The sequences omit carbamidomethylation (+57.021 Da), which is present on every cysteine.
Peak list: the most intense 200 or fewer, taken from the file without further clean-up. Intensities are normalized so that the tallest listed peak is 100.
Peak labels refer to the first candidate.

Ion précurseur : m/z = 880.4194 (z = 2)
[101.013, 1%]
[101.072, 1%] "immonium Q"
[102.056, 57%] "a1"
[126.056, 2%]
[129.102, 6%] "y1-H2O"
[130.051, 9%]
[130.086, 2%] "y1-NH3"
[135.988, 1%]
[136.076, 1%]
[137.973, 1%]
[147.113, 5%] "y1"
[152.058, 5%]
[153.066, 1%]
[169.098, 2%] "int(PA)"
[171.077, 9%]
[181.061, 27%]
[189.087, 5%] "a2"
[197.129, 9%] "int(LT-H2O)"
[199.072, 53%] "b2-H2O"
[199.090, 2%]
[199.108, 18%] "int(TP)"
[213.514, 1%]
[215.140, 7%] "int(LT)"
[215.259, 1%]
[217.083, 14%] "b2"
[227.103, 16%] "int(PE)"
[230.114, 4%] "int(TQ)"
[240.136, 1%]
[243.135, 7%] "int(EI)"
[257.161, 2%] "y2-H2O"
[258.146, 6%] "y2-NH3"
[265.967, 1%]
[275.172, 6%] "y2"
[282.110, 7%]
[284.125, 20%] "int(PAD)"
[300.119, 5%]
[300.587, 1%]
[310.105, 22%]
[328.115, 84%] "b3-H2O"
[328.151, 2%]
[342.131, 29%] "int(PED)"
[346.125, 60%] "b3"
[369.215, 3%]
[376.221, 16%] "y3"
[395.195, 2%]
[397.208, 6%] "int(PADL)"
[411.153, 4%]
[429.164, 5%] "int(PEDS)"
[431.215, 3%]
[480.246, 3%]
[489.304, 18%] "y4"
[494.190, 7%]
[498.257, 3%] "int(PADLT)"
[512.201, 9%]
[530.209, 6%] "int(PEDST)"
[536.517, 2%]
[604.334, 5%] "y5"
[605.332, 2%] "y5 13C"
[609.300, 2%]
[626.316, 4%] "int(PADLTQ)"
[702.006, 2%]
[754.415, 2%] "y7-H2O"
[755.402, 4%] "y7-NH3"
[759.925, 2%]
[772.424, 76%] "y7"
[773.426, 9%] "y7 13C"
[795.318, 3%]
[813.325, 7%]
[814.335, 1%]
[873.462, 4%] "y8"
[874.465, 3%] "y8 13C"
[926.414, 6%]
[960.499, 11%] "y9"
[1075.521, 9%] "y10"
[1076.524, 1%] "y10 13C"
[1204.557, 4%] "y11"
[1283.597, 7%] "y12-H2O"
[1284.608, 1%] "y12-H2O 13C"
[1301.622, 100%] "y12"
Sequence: ESEIPEDSTPADLTQK, 0.99
PTMs: none; Formula: C73H118N18O32; Error: +4.7 ppm; Bonds covered: 13 of 15; Neutral mass: 1758.824 Da; Residues whose order the peaks leave open: E1-S2, P10-A11

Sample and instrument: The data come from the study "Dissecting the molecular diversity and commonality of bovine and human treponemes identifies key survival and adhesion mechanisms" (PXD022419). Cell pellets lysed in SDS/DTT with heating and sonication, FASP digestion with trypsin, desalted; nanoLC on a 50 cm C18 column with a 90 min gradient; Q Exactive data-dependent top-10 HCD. Conditions of this sample: organism: Treponema sp. T19; material: cell pellet. Digestion: trypsin. Instrument: Q Exactive.